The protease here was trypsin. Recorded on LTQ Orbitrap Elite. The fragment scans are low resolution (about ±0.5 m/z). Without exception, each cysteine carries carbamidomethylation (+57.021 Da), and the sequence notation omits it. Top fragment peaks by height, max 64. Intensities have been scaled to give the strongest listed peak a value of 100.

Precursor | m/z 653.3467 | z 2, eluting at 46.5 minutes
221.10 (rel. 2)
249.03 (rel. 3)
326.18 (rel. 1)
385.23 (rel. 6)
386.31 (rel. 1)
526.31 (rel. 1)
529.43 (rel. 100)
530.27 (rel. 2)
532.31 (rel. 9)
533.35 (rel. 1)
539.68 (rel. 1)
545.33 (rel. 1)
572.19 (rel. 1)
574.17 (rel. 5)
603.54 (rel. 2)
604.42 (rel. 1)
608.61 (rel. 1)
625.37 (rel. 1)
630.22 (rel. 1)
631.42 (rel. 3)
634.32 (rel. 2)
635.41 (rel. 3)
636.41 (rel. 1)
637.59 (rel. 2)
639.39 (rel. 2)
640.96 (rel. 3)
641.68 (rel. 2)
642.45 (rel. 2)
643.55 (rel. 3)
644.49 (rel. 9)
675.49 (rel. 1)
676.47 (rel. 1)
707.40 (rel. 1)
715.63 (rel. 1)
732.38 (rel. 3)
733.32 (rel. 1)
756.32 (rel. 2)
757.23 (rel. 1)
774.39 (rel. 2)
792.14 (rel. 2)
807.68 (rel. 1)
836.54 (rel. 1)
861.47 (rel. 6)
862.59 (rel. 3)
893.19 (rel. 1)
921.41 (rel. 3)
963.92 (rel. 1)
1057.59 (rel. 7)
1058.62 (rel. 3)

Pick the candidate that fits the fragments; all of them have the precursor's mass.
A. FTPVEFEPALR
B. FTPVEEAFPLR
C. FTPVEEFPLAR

It's B: FTPVEEAFPLR.

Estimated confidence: near certain
Assigned peaks:
| m/z | ion |
|---|---|
| 385.23 | y3 |
| 532.31 | y4 |
| 732.38 | y6 |
| 861.47 | y7 |
| 1057.59 | y9 |
| 529.43 | y9^2+ |
| 249.03 | b2 |
| 574.17 | b5 |
| 774.39 | b7 |
| 921.41 | b8 |
| 756.32 | b7-H2O |
| 644.49 | precursor-H2O^2+ |
| 386.31 | y3 isotope |
| 533.35 | y4 isotope |
| 733.32 | y6 isotope |
| 757.23 | b7-H2O isotope |
| 862.59 | y7 isotope |
| 1058.62 | y9 isotope |